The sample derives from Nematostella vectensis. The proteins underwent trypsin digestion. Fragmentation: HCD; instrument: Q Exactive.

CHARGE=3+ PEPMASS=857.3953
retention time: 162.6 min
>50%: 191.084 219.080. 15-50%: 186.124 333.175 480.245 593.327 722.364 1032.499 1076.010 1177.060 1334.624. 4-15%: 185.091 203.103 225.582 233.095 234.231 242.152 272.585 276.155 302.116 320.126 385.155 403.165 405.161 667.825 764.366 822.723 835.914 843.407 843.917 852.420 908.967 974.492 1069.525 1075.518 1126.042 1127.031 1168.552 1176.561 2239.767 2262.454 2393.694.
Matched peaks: 276.155 = y2 +KE; 333.175 = y3 +G; 480.245 = y4 +F; 593.327 = y5 +L; 722.364 = y6 +E; 1069.525 = y9 +AFE; 1334.624 = y11 +HQ; 667.825 = y11^2; 852.420 = y14^2 +QQI; 908.967 = y15^2 +I; 974.492 = y16^2 +M; 1075.518 = y18^2 +SD; 1126.042 = y19^2 +T; 1176.561 = y20^2 +T; 219.080 = b2 +SM; 320.126 = b3 +T; 843.407 = y14-18^2; 843.917 = y14-17^2; 302.116 = b3-18; 403.165 = b4-18; 191.084 = a2; 185.091 = internal TT-18; 186.124 = internal GK; 203.103 = internal TT; 233.095 = internal MT; 242.152 = internal IQ; 405.161 = internal TTSD; 1177.060 = y20^2 13C
Rank 1: SMTTSDMIQQIHQAFEELFGKE - very likely
PTMs: none; Monoisotopic mass: 2569.1829 Da; Explained intensity: 81%; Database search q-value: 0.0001; Observed mass: 2569.164 Da; Order not fixed by the main ion series: S1-M2, S5-D6, Q9-I11, H12-Q13, A14-E16, K21-E22